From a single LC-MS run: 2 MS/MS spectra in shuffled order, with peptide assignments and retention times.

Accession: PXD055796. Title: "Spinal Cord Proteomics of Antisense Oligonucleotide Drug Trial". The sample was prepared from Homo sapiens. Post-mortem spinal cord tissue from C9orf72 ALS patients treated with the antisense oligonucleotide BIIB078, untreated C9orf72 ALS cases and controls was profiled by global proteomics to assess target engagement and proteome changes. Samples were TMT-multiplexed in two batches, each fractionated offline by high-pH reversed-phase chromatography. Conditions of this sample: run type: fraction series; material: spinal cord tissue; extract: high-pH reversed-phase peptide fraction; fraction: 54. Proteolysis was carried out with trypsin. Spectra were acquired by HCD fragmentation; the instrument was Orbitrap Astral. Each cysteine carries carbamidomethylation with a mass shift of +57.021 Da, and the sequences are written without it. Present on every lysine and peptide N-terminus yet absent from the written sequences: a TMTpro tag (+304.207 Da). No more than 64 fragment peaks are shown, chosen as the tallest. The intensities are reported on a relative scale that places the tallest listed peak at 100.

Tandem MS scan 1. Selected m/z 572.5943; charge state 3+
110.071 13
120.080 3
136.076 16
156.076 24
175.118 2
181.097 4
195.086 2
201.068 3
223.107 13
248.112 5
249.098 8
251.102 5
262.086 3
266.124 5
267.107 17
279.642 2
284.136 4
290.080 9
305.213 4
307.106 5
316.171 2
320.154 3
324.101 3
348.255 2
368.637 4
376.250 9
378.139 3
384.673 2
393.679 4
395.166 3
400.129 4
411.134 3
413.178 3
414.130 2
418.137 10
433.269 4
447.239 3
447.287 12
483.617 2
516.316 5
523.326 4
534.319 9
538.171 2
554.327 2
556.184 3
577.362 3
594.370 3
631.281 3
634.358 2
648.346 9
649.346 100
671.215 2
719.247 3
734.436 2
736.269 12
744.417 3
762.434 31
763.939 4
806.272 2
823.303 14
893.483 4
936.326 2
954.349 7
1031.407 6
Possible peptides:
  AASDLMSYCEQH, 99%
Fragment assignments: 110.07 (immonium H), 136.08 (immonium Y), 156.08 (y1), 223.11 (int. SY-CO), 251.10 (int. SY), 262.09 (int. CE-CO), 266.12 (y2-H2O), 267.11 (y2-NH3), 284.14 (y2), 290.08 (int. CE), 305.21 (cleaved tag), 324.10 (int. YC), 348.26 (a1), 368.64 (y5^2+), 376.25 (b1), 395.17 (y3-H2O), 400.13 (int. CEQ-H2O), 411.13 (int. SYC), 413.18 (y3), 418.14 (int. CEQ), 447.29 (b2), 534.32 (b3), 556.18 (y4-NH3), 649.35 (b4), 719.25 (y5-NH3), 734.44 (a5), 736.27 (y5), 744.42 (b5-H2O), 762.43 (b5), 806.27 (y6-NH3), 823.30 (y6), 936.33 (y7-H2O), 954.35 (y7)
RT (min): 4.9

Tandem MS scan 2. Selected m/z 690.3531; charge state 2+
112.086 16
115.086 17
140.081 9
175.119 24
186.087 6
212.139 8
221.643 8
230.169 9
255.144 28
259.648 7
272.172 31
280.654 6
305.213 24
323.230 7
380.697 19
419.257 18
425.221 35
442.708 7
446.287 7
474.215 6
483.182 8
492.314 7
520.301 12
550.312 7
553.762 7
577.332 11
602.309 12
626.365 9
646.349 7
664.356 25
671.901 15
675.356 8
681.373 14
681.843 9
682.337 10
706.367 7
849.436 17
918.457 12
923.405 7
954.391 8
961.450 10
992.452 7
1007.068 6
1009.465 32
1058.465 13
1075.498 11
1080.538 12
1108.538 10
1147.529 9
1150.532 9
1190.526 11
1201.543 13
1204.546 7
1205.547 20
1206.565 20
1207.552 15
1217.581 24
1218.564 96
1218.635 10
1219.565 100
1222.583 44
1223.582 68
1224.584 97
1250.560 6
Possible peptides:
  NTGSNACVPR, 99%
Fragment assignments: 112.09 (immonium R-NH3), 175.12 (y1), 255.14 (y2-NH3), 272.17 (y2), 305.21 (cleaved tag), 419.26 (b1), 492.31 (a2), 520.30 (b2), 577.33 (b3), 602.31 (y5), 646.35 (b4-H2O), 664.36 (b4), 681.84 (prec-NH3^2+), 849.44 (b6), 961.45 (y9), 992.45 (b7-NH3), 1009.47 (b7), 1080.54 (a8), 1108.54 (b8)
RT (min): 1.6